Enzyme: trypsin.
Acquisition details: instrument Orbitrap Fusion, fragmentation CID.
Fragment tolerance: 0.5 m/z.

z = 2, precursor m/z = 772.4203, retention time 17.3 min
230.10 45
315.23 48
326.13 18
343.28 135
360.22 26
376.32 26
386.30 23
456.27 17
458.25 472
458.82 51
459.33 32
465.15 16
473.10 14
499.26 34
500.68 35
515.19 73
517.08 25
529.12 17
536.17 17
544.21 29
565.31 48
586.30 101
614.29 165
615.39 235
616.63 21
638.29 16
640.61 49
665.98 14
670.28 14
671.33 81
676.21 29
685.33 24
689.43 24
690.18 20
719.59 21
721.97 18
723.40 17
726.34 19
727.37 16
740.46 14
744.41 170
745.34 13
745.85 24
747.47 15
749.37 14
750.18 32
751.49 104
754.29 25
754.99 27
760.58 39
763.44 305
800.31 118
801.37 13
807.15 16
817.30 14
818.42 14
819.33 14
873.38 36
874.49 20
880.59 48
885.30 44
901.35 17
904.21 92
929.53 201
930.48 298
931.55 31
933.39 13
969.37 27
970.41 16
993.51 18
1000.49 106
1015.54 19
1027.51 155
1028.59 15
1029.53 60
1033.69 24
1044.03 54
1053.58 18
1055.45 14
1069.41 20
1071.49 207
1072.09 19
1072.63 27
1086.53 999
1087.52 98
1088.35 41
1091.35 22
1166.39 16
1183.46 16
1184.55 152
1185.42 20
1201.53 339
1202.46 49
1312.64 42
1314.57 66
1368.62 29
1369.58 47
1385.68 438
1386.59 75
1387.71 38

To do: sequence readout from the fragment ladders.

The neutral mass is 1542.826 Da for the 2+ precursor at m/z 772.4203.

y-ion ladder, read starting at the C-terminus, from H2O plus a proton (19.018):
y? 360.22: +341.20 = a gap, not read here
y? 544.21: +183.99 = a gap (could be A + L/I, or P + S, in either order)
y? 615.39: +71.18 = A
y? 744.41: +129.02 = E
y? 873.38: +128.97 = E
y? 930.48: +57.10 = G
y? 1029.53: +99.05 = V
y? 1086.53: +57.00 = G
y? 1201.53: +115.00 = D
Final y -> MH+: 342.30 = L/I with the terminal +229.16

b ladder from the N-terminus, baseline proton = 1.007:
b1 343.28: +342.27 = L/I with the terminal +229.16
b2 458.25: +114.97 = D
b? 614.29: +156.04 = a gap (could be R, or G + V, in either order)
b? 671.33: +57.04 = G
b? 800.31: +128.98 = E
b? 929.53: +129.22 = E
b? 1000.49: +70.96 = A
b? 1071.49: +71.00 = A
b? 1312.64: +241.15 = a gap (could be L/I + Q, in either order)
b? 1369.58: +56.94 = G
Subtract the last b ion from the whole peptide (MH+, less water): 156.24 = R

Between the cleavages of b 1071.49 and y 360.22, by the precursor mass: 113.13 = L/I
Between the cleavages of b 1312.64 and y 360.22, by the precursor mass: 128.02 = Q

The matched peptide is [TMT6plex]-IDGVGEEAAIQGR, calculated mass 1542.820 Da. Note that the steps do not separate L from I.

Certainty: high
Peaks accounted for: [(315.23, "a1"), (343.28, "b1"), (360.22, "y3"), (458.25, "b2"), (544.21, "y5"), (586.30, "a4"), (614.29, "b4"), (615.39, "y6"), (671.33, "b5"), (744.41, "y7"), (745.34, "y7 M+1"), (763.44, "precursor-H2O^2"), (800.31, "b6"), (801.37, "b6 M+1"), (873.38, "y8"), (874.49, "y8 M+1"), (929.53, "b7"), (930.48, "y9"), (931.55, "y9 M+1"), (1000.49, "b8"), (1029.53, "y10"), (1071.49, "b9"), (1086.53, "y11"), (1087.52, "y11 M+1"), (1184.55, "b10 or y12-NH3"), (1201.53, "y12"), (1202.46, "y12 M+1"), (1312.64, "b11"), (1369.58, "b12")]